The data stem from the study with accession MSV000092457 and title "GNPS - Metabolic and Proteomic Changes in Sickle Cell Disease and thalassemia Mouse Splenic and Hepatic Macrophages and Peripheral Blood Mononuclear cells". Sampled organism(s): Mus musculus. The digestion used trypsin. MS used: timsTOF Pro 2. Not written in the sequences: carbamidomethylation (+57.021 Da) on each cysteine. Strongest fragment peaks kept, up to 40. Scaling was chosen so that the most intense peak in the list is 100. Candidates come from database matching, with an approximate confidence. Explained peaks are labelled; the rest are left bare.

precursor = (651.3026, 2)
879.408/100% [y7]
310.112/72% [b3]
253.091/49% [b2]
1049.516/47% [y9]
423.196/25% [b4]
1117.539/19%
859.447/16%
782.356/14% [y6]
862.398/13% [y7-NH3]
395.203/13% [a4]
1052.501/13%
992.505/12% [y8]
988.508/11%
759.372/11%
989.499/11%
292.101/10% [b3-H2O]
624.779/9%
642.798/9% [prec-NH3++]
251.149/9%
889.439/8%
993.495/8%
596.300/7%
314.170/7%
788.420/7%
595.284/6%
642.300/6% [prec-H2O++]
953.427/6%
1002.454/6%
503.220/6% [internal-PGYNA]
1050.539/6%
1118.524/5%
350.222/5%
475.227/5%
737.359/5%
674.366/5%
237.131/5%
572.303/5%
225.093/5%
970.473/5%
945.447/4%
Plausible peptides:
1) DHGLPGYNAW[Oxidation]R (very low, 35%)